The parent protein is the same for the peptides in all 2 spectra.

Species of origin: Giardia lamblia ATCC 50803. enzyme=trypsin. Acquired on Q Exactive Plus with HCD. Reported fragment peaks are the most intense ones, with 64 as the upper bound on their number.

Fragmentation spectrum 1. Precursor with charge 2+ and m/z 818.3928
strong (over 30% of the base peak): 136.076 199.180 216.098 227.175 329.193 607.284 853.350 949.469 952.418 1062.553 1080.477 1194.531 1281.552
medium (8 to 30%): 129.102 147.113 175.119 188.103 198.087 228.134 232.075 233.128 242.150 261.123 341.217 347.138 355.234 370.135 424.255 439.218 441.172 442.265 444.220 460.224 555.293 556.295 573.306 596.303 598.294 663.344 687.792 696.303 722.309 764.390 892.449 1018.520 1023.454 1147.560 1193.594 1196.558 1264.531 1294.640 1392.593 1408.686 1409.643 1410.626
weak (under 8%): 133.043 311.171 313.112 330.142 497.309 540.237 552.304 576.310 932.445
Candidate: LLQSNGAVMDYDGPR - confident
Marked peaks:
mz,ion
136.076,imm(Y)
175.119,y1
188.103,internal-QS-CO
198.087,internal-QS-H2O
199.180,a2
216.098,internal-QS
227.175,b2
228.134,internal-GAV
242.150,internal-LQ
329.193,y3
330.142,internal-QSN
355.234,b3
424.255,b4-H2O
442.265,b4
444.220,y4
596.303,b6-NH3
607.284,y5
696.303,y13-H2O++
722.309,y6
853.350,y7
952.418,y8
1023.454,y9
1080.477,y10
1264.531,y12-NH3
1281.552,y12
1392.593,y13-NH3

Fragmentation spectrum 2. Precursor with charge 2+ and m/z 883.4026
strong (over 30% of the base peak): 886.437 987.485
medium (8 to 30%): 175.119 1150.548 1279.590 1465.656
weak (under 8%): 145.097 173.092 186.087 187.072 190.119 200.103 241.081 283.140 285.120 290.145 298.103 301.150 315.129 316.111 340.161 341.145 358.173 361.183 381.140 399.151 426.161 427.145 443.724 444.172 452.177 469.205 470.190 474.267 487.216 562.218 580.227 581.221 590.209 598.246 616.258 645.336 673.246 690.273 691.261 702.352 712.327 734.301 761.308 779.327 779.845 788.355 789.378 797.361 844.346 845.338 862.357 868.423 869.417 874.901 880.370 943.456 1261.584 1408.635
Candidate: TAQGEEYTPSGGNIADR - confident
Marked peaks:
mz,ion
145.097,a2
173.092,b2
175.119,y1
186.087,internal-QG
187.072,internal-GE
200.103,internal-AQ
283.140,b3-H2O
290.145,y2
301.150,b3
315.129,internal-QGE
340.161,b4-H2O
341.145,b4-NH3
358.173,b4
361.183,y3
443.724,y9++
444.172,internal-QGEE
469.205,b5-H2O
470.190,b5-NH3
474.267,y4
487.216,b5
598.246,b6-H2O
616.258,b6
645.336,y6
702.352,y7
761.308,b7-H2O
779.327,b7
788.355,y15-H2O++
789.378,y8
797.361,y15++
862.357,b8-H2O
868.423,y9-H2O
869.417,y9-NH3
880.370,b8
886.437,y9
987.485,y10
1150.548,y11
1261.584,y12-H2O
1279.590,y12
1408.635,y13
1465.656,y14

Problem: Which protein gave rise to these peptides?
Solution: protein disulfide-isomerase (GL50803_009413, E2RTZ3, Giardia intestinalis).

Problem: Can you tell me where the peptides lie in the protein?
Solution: LLQSNGAVMDYDGPR (93-107), TAQGEEYTPSGGNIADR (352-368).

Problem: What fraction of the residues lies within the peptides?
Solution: Residue count: 32 covered of 449 total (7%).